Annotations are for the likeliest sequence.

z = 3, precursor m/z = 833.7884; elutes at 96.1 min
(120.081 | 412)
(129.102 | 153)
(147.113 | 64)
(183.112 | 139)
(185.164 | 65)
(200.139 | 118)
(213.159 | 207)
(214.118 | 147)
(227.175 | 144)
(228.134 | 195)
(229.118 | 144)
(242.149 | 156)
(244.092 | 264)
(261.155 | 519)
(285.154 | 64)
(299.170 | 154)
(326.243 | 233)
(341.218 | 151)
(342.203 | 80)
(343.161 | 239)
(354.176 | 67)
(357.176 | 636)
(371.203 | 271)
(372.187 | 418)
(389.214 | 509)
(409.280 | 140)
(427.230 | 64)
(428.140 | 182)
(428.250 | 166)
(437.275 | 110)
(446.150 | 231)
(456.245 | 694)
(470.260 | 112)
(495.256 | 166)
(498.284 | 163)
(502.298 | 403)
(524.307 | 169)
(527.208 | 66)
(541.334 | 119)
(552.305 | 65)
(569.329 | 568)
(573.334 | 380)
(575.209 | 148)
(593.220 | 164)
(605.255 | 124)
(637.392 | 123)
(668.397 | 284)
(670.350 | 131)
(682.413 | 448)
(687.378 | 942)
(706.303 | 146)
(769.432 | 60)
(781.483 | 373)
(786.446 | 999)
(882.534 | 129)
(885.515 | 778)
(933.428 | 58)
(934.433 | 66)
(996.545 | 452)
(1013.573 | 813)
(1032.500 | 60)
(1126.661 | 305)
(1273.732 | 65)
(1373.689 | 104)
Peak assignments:
147.113 → y1 +K
261.155 → y2 +N
389.214 → y3 +Q
502.298 → y4 +L
573.334 → y5 +A
687.378 → y6 +N
786.446 → y7 +V
885.515 → y8 +V
1013.573 → y9 +Q
1126.661 → y10 +I
1273.732 → y11 +F
229.118 → b2 +LD
357.176 → b3 +Q
456.245 → b4 +V
569.329 → b5 +L
682.413 → b6 +L
781.483 → b7 +V
882.534 → b8 +T
1373.689 → b13
129.102 → y1-H2O
371.203 → y3-H2O
372.187 → y3-NH3
670.350 → y6-NH3
996.545 → y9-NH3
552.305 → b5-NH3
428.250 → a4
541.334 → a5
185.164 → internal VL-CO
200.139 → internal QV-CO
213.159 → internal VL
214.118 → internal VN
227.175 → internal LL
228.134 → internal QV
242.149 → internal IQ
244.092 → internal DQ
285.154 → internal VNA
299.170 → internal NAL
326.243 → internal VLL
341.218 → internal QVL
343.161 → internal DQV
427.230 → internal NALQ
120.081 → imm(F)
Assignment: LDQVLLVTGDGDFIQVVNALQNK
Match probability: 99%
Molecular formula: C111H183N29O36
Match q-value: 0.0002
Taxon: Candidatus Thiodictyon
Precursor neutral mass: 2498.343 Da
Order taken from the database: L1-D2, G9-D12

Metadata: Sampled organism(s): Candidatus Thiodictyon syntrophicum str. Cad16. The sample: strain: Cad16T; genome: GCA_002813775.1; material: cells from in situ dialysis bag culture; medium: autotrophic Pfennig's medium II; setting: Lake Cadagno chemocline, in situ. The protease here was trypsin. Spectra were recorded on Q Exactive using HCD fragmentation.